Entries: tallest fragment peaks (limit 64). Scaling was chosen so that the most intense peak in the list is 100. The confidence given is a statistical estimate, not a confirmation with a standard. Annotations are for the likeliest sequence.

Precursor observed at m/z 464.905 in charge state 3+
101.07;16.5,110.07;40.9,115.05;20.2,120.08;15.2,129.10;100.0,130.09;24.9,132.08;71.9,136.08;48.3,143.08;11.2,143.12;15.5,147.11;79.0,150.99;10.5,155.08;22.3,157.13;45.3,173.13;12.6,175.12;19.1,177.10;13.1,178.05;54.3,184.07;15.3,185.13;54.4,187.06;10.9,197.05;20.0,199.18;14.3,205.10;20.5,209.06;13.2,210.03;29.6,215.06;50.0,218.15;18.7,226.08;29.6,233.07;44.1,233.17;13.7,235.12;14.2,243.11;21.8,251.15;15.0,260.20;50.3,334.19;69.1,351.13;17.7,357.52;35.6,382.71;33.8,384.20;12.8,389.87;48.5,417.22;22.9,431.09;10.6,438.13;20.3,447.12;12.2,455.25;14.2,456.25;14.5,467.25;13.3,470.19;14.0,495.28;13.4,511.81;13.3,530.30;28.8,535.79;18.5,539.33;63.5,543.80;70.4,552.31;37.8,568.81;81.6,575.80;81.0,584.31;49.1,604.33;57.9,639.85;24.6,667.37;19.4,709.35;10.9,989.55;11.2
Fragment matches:
Imm-Q	101.07
y1-H2O	129.10
y1-NH3	130.09
y1	147.11
b2-NH3	226.08
b2	243.11
y10^3	384.20
y10-CH4SO^2	543.80
y10^2	575.80
y9-CH4SO	989.55
Candidates, best first:
1) NQPGLSM[+15.9949]M[+15.9949]LNKK (60%)
2) none of these (40%)
Neutral mass: 1391.693 Da

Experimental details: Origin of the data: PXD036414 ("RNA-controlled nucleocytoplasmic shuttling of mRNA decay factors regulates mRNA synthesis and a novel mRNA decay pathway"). Material from Saccharomyces cerevisiae was analysed. Recorded for this sample: treatment: anti-FLAG pull-down (bait Xrn1-FLAG); extract: SDS-PAGE in-gel tryptic digest. Cleaved with trypsin. Run on Q Exactive, fragmented with HCD.